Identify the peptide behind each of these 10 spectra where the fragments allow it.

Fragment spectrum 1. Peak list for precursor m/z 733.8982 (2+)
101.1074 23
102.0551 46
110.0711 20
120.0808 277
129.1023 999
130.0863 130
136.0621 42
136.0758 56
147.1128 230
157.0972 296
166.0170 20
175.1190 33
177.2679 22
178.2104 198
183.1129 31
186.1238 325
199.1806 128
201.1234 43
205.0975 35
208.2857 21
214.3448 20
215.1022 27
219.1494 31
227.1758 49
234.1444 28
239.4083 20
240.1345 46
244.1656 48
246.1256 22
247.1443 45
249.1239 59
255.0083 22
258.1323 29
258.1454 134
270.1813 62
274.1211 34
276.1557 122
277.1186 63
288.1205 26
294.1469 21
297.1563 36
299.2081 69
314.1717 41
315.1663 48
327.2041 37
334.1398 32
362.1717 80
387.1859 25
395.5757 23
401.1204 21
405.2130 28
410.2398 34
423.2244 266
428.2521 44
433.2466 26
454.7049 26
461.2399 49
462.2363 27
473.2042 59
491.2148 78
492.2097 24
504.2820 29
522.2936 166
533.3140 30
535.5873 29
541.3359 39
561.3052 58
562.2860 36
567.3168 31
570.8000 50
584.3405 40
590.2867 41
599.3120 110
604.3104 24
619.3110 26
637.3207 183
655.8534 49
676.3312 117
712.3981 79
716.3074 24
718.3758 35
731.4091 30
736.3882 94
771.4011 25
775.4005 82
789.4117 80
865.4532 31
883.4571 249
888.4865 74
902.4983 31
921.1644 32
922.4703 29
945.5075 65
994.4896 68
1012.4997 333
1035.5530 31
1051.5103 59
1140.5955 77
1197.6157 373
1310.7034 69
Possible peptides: {"[Acetyl]-IIGKEFVDVFEK selected as M+1": "fairly confident, 90%"}
Share of listed intensity explained: 67%
Bond coverage: 11 of 11
Assigned peaks:
  147.1128 y1
  276.1557 y2
  423.2244 y3
  522.2936 y4
  637.3207 y5
  736.3882 y6
  883.4571 y7
  1012.4997 y8
  1140.5955 y9
  570.8000 y9++
  1197.6157 y10
  599.3120 y10++
  1310.7034 y11
  655.8534 y11++
  129.1023 y1-H2O
  130.0863 y1-NH3
  258.1454 y2-H2O
  405.2130 y3-H2O
  504.2820 y4-H2O
  619.3110 y5-H2O
  718.3758 y6-H2O
  865.4532 y7-H2O
  994.4896 y8-H2O
  562.2860 y9-NH3++
  712.3981 b6-H2O
  186.1238 internal GK
  215.1022 internal VD
  219.1494 internal FV-CO
  247.1443 internal FV
  249.1239 internal EF-CO
  277.1186 internal EF
  297.1563 internal GKE-H2O
  299.2081 internal IGK
  314.1717 internal VDV
  315.1663 internal GKE
  362.1717 internal FVD
  428.2521 internal IGKE
  461.2399 internal FVDV
  462.2363 internal GKEF
  491.2148 internal EFVD
  101.1074 Imm-K
  102.0551 Imm-E
  120.0808 Imm-F
  492.2097 internal EFVD isotope

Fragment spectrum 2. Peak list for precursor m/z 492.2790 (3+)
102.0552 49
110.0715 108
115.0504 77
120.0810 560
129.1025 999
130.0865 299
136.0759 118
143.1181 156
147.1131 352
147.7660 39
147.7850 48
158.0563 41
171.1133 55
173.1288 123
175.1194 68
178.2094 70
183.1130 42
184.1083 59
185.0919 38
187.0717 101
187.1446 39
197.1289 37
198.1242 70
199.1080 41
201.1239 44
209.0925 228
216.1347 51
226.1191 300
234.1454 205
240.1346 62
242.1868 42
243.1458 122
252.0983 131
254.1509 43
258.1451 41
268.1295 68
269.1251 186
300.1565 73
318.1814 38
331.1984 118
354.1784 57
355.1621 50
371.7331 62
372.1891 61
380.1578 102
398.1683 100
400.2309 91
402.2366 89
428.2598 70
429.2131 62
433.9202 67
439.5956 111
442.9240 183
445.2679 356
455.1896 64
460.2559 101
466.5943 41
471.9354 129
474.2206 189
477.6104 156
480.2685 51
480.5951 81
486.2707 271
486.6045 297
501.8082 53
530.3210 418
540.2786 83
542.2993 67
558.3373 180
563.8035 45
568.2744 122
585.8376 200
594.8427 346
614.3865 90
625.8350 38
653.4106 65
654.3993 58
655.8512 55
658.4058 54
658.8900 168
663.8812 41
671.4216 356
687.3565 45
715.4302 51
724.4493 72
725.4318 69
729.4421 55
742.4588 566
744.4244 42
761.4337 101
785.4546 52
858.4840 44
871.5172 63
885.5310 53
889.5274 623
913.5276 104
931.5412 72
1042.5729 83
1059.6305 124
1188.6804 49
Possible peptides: unassigned

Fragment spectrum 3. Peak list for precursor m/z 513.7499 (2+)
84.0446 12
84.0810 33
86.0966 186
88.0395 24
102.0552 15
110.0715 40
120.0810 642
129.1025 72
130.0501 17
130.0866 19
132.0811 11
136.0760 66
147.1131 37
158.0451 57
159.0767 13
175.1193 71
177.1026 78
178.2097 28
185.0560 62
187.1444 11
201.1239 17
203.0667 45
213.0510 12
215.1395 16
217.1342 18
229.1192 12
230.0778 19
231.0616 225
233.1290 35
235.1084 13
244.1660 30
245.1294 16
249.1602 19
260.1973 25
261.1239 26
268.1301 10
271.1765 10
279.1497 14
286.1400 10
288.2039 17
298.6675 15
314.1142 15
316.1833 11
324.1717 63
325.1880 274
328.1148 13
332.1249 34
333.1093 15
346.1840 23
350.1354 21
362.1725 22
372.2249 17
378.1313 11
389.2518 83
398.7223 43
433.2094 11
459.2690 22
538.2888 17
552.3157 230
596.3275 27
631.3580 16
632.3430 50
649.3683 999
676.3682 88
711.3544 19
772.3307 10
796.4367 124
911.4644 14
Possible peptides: {"N[Deamidated]DFPYTIR": "confident, 99%"}
Share of listed intensity explained: 76%
Bond coverage: 7 of 7
Assigned peaks:
  175.1193 y1
  288.2039 y2
  389.2518 y3
  552.3157 y4
  649.3683 y5
  325.1880 y5++
  796.4367 y6
  398.7223 y6++
  911.4644 y7
  231.0616 b2
  378.1313 b3
  271.1765 y2-NH3
  372.2249 y3-NH3
  631.3580 y5-H2O
  632.3430 y5-NH3
  316.1833 y5-H2O++
  213.0510 b2-H2O
  88.0395 a1
  203.0667 a2
  350.1354 a3
  187.1444 internal TI-CO
  215.1395 internal TI
  217.1342 internal FP-CO
  233.1290 internal PY-CO
  245.1294 internal FP
  261.1239 internal PY
  362.1725 internal PYT
  86.0966 Imm-L/I
  120.0810 Imm-F
  136.0760 Imm-Y

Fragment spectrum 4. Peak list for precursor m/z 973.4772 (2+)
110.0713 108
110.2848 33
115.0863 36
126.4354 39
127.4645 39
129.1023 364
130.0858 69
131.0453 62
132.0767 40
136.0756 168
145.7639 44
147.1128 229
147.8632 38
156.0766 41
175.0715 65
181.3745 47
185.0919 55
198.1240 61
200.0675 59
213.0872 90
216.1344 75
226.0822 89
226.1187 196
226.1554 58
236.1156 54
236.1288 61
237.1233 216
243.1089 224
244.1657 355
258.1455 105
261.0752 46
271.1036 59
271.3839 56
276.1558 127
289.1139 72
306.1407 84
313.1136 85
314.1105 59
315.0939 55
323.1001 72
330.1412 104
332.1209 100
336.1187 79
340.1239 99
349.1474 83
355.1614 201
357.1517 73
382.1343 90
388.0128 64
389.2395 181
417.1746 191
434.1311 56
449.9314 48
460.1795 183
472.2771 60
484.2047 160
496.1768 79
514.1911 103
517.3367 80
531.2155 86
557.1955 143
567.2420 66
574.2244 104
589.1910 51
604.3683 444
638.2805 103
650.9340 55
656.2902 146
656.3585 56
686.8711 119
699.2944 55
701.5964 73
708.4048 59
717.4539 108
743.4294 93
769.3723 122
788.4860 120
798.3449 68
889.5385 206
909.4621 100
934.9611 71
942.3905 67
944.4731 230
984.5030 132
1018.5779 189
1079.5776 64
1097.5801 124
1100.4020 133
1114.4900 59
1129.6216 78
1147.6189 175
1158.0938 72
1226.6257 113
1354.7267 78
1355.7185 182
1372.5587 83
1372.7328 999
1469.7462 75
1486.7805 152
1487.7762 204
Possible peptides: {"[Acetyl]-SSN[Deamidated]QNPQEETAISKLEK": "leaning, 70%", "[Acetyl]-SSNQNPQEETAISKLEK selected as M+1": "doubtful, 15%", "[Acetyl]-SSNQ[Deamidated]NPQEETAISKLEK": "doubtful, 10%"}
Assigned peaks under the best match:
  147.1128 y1
  276.1558 y2
  389.2395 y3
  517.3367 y4
  604.3683 y5
  717.4539 y6
  788.4860 y7
  889.5385 y8
  1018.5779 y9
  1147.6189 y10
  1372.7328 y12
  686.8711 y12++
  1486.7805 y13
  129.1023 y1-H2O
  130.0858 y1-NH3
  258.1455 y2-H2O
  1129.6216 y10-H2O
  1354.7267 y12-H2O
  1355.7185 y12-NH3
  1469.7462 y13-NH3
  355.1614 internal PQE
  484.2047 internal PQEE
  656.2902 internal PQEETA
  1487.7762 y13 isotope

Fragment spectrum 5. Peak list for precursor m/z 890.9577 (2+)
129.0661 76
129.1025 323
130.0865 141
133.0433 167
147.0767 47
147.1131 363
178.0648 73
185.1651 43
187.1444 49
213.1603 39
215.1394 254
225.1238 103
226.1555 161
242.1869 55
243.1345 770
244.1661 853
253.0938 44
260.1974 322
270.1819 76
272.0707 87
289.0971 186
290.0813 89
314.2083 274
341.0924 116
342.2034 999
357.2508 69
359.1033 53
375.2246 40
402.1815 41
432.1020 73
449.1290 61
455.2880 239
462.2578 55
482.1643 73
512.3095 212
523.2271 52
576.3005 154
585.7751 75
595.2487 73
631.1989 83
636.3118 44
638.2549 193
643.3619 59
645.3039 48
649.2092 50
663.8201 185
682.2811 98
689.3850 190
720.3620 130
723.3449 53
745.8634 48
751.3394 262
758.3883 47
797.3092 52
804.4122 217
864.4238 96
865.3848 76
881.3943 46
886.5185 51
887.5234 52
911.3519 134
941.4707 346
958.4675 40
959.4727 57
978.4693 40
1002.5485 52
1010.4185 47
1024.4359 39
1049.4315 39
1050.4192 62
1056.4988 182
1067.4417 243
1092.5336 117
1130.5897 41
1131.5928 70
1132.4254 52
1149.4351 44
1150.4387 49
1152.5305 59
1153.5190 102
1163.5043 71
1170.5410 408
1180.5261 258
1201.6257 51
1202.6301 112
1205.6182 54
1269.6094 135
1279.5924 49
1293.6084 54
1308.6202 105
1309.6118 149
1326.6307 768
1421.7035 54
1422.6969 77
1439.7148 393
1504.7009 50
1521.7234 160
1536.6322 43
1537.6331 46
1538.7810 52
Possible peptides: {"[Acetyl]-SLKNS[Phospho]VILN[Deamidated]NSILN[Deamidated]K": "fairly confident, 90%", "[Acetyl]-SLKNS[Phospho]VILN[Deamidated]NSIN[Deamidated]LK": "doubtful, 5%"}
Share of listed intensity explained: 31%
Bond coverage: 8 of 14
Assigned peaks under the best match:
  147.1131 y1
  375.2246 y3
  689.3850 y6
  804.4122 y7
  1538.7810 y13
  243.1345 b2
  751.3394 b6
  864.4238 b7
  1092.5336 b9
  1293.6084 b11
  129.1025 y1-H2O
  130.0865 y1-NH3
  225.1238 b2-H2O
  215.1394 a2
  723.3449 a6
  314.2083 internal SIL
  342.2034 internal ILN[Deamidated]
  523.2271 internal LKNS[Phospho]

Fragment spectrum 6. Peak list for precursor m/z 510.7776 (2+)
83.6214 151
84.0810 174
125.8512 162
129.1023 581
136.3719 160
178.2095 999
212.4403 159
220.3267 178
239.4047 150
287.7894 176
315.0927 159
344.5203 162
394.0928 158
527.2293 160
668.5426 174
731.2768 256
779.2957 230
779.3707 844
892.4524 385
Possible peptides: not identified

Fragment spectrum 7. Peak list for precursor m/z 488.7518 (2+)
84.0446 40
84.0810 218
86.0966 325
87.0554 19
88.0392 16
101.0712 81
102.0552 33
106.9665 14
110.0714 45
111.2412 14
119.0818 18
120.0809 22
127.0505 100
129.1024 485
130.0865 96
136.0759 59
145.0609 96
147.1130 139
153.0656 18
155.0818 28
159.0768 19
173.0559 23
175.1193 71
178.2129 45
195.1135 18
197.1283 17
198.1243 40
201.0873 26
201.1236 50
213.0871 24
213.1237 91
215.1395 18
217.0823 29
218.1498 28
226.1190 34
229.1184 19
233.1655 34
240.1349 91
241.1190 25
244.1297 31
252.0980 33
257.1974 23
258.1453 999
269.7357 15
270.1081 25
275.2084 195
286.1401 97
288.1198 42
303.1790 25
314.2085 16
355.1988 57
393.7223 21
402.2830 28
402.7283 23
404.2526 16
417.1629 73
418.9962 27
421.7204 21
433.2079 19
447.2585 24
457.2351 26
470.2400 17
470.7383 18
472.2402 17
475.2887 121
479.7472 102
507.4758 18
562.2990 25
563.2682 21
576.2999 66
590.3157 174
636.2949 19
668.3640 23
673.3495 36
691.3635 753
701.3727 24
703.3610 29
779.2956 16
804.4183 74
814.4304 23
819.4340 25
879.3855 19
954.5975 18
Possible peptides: {"[Acetyl]-KSEN[Deamidated]ITNK": "fairly confident, 95%"}
Share of listed intensity explained: 48%
Bond coverage: 4 of 7
Assigned peaks:
  147.1130 y1
  475.2887 y4
  590.3157 y5
  258.1453 b2
  129.1024 y1-H2O
  130.0865 y1-NH3
  244.1297 y2-NH3
  701.3727 y6-H2O
  240.1349 b2-H2O
  241.1190 b2-NH3
  479.7472 parent-H2O++
  84.0446 Imm-E-H2O
  84.0810 Imm-K-NH3
  86.0966 Imm-L/I
  87.0554 Imm-N
  102.0552 Imm-E

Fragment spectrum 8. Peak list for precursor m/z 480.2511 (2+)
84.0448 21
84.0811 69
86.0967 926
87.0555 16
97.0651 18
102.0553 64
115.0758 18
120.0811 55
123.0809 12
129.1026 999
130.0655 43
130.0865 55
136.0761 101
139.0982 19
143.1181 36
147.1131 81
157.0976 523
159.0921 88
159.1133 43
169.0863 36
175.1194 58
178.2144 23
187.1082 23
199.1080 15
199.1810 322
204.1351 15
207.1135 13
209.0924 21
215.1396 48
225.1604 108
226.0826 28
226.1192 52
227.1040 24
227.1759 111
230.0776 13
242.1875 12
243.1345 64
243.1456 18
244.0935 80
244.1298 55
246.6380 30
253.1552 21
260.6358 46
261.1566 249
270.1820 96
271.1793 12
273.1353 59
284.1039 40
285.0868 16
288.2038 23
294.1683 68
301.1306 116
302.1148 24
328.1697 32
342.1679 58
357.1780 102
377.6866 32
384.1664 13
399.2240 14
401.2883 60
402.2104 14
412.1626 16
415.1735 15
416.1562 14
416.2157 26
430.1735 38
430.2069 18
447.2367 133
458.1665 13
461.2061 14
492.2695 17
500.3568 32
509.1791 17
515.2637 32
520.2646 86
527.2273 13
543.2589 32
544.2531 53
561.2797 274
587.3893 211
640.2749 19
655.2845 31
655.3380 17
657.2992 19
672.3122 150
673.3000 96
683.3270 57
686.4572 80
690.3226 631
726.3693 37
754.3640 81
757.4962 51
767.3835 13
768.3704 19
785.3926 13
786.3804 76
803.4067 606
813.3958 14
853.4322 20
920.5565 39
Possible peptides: {"[Acetyl]-LLENWNK selected as M+1": "fairly confident, 90%"}
Share of listed intensity explained: 62%
Bond coverage: 6 of 6
Assigned peaks:
  147.1131 y1
  261.1566 y2
  447.2367 y3
  561.2797 y4
  690.3226 y5
  803.4067 y6
  402.2104 y6++
  129.1026 y1-H2O
  130.0865 y1-NH3
  243.1456 y2-H2O
  244.1298 y2-NH3
  430.2069 y3-NH3
  544.2531 y4-NH3
  672.3122 y5-H2O
  673.3000 y5-NH3
  785.3926 y6-H2O
  786.3804 y6-NH3
  215.1396 internal LE-CO
  226.0826 internal EN-H2O
  243.1345 internal LE
  244.0935 internal EN
  273.1353 internal NW-CO
  301.1306 internal NW
  357.1780 internal LEN
  412.1626 internal ENW-H2O
  415.1735 internal NWN
  430.1735 internal ENW
  543.2589 internal LENW
  84.0448 Imm-E-H2O
  84.0811 Imm-K-NH3
  86.0967 Imm-L/I
  87.0555 Imm-N
  102.0553 Imm-E
  159.0921 Imm-W

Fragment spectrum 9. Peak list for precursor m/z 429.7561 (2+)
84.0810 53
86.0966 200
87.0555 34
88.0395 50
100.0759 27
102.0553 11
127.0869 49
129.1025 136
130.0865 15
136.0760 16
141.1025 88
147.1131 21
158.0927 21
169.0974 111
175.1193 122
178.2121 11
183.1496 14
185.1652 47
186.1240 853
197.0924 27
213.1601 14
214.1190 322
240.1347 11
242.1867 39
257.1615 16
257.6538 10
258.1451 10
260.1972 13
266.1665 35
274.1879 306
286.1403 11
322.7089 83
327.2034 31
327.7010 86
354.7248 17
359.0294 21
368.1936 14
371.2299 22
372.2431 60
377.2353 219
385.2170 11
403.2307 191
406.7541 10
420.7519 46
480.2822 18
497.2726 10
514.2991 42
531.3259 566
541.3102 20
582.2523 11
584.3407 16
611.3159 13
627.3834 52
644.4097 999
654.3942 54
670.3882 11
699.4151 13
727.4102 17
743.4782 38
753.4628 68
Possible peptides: {"NVIKEVR selected as M+1": "leaning, 65%", "N[Deamidated]VIKEVR": "doubtful, 25%"}
Assigned peaks under the best match:
  175.1193 y1
  274.1879 y2
  403.2307 y3
  531.3259 y4
  266.1665 y4++
  644.4097 y5
  322.7089 y5++
  743.4782 y6
  372.2431 y6++
  214.1190 b2
  327.2034 b3
  584.3407 b5
  158.0927 y1-NH3
  257.1615 y2-NH3
  385.2170 y3-H2O
  514.2991 y4-NH3
  257.6538 y4-NH3++
  627.3834 y5-NH3
  197.0924 b2-NH3
  87.0555 a1
  186.1240 a2
  420.7519 parent-NH3++
  185.1652 internal VI-CO
  213.1601 internal VI
  240.1347 internal KE-H2O
  242.1867 internal IK
  258.1451 internal KE
  371.2299 internal IKE
  84.0810 Imm-K-NH3
  86.0966 Imm-L/I
  102.0553 Imm-E

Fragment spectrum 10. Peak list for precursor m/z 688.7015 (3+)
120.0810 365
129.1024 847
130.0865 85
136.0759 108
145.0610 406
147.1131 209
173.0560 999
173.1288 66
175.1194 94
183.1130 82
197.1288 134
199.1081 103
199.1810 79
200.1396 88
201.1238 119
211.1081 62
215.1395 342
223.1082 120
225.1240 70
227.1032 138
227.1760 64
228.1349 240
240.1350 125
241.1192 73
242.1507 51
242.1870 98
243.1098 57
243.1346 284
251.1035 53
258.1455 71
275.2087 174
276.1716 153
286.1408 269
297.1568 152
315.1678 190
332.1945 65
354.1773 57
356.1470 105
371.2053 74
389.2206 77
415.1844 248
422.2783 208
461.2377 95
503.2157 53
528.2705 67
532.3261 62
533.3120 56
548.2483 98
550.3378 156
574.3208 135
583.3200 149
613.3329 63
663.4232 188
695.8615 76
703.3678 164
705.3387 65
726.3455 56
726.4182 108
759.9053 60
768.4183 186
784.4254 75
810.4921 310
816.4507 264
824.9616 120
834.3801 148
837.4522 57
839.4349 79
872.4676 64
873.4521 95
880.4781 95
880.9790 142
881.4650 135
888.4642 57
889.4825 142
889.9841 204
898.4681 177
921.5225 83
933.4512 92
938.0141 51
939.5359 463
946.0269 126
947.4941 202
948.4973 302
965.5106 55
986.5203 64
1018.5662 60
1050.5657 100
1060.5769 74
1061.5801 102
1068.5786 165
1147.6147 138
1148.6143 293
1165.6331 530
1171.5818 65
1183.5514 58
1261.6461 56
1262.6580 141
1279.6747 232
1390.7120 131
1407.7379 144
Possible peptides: {"[Acetyl]-EIEIKQNPEEFLQFKK selected as M+2": "confident, 99%"}
Share of listed intensity explained: 46%
Bond coverage: 15 of 15
Assigned peaks:
  147.1131 y1
  275.2087 y2
  422.2783 y3
  550.3378 y4
  663.4232 y5
  810.4921 y6
  939.5359 y7
  1068.5786 y8
  1165.6331 y9
  583.3200 y9++
  1279.6747 y10
  1407.7379 y11
  768.4183 y12++
  824.9616 y13++
  889.4825 y14++
  946.0269 y15++
  129.1024 y1-H2O
  130.0865 y1-NH3
  532.3261 y4-H2O
  533.3120 y4-NH3
  921.5225 y7-H2O
  1050.5657 y8-H2O
  1147.6147 y9-H2O
  1148.6143 y9-NH3
  1262.6580 y10-NH3
  1390.7120 y11-NH3
  695.8615 y11-NH3++
  759.9053 y12-NH3++
  816.4507 y13-NH3++
  880.4781 y14-H2O++
  356.1470 internal PEE
  371.2053 internal KQN
  389.2206 internal FLQ
  503.2157 internal PEEF
  120.0810 Imm-F
  880.9790 y14-H2O++ isotope
  889.9841 y14++ isotope

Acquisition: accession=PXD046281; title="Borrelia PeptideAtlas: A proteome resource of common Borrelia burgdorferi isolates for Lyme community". The material is from Borreliella burgdorferi.